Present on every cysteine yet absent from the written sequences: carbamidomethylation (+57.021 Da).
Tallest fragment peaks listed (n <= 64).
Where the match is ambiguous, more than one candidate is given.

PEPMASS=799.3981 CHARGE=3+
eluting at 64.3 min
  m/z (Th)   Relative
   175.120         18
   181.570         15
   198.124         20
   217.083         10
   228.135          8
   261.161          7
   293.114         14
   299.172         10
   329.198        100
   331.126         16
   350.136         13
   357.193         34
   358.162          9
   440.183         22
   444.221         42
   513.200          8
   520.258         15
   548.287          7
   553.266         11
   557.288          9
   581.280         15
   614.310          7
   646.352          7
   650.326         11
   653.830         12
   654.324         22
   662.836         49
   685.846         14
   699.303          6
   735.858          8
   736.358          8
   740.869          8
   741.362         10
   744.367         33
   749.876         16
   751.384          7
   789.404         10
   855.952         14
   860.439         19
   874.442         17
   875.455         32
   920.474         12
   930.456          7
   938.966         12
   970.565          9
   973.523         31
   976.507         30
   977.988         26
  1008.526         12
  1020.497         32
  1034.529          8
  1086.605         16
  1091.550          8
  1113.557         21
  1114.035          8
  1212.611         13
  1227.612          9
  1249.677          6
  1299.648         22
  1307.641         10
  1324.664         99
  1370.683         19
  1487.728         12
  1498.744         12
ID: K[+42.0106]WYEFLYPNHTTQTK[+42.0106]AER (90%)
Monoisotopic mass: 2395.1597 Da
Error: +5.3 ppm
Intensity explained: 56%
Cleavages seen: 11 of 17
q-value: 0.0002
Taxon: Saccharomyces cerevisiae
Order taken from the database: K1-W2, F5-L6, T12-Q13, T14-E17
Annotation: {"y1": 175.120, "internal FL": 261.161, "internal YE": 293.114, "a2": 329.198, "b2": 357.193, "internal YEF": 440.183, "b3": 520.258, "y9-H2O^2+": 548.287, "internal YEFL": 553.266, "y9^2+": 557.288, "y10^2+": 614.310, "y5": 646.352, "y11-H2O^2+": 653.830, "y11-NH3^2+": 654.324, "y11^2+": 662.836, "y12-NH3^2+": 735.858, "y12-NH3^2+ isotope": 736.358, "y12^2+": 744.367, "y14^2+": 874.442, "y7": 875.455, "y15-NH3^2+": 930.456, "y15^2+": 938.966, "y8": 976.507, "y16^2+": 1020.497, "y10": 1227.612, "y11-NH3": 1307.641, "y11": 1324.664, "y12": 1487.728}

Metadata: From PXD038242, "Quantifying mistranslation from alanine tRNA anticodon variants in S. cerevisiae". The sample under study is from Saccharomyces cerevisiae. The sample: material: cells; medium: medium lacking leucine and uracil. For digestion, trypsin was used. Spectra from Orbitrap Eclipse, fragmentation method HCD.